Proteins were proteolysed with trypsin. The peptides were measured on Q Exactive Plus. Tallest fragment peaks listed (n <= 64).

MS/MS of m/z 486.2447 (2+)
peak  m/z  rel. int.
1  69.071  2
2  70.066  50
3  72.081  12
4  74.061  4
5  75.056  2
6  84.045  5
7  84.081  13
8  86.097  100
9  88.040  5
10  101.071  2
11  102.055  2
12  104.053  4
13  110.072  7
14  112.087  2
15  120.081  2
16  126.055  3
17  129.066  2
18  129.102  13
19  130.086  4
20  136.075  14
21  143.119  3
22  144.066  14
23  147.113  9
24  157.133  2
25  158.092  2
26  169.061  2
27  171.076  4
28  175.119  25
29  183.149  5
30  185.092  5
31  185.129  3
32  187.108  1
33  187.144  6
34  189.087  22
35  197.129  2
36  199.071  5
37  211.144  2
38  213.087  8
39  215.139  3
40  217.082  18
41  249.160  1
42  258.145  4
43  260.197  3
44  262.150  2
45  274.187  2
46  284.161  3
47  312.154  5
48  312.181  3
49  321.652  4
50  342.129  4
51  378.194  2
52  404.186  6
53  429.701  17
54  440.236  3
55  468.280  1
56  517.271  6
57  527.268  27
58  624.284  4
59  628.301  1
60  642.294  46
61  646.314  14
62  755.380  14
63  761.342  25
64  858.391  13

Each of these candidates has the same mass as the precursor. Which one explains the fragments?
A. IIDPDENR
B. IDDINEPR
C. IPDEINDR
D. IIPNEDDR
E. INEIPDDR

C, that is, IPDEINDR. Matches (b and y ions) = 3 for A, 3 for B, 8 for C, 3 for D and 3 for E.

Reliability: very strong
Fragment matches: 70.066 [imm. P], 84.045 [imm. E-H2O], 86.097 [imm. L/I], 88.040 [imm. D], 102.055 [imm. E], 112.087 [imm. R-NH3], 158.092 [y1-NH3], 175.119 [y1], 183.149 [a2], 185.092 [int. PD-CO], 211.144 [b2], 213.087 [int. PD], 342.129 [int. PDE], 404.186 [y3], 429.701 [y7++], 517.271 [y4], 628.301 [y5-H2O], 646.314 [y5], 761.342 [y6], 858.391 [y7]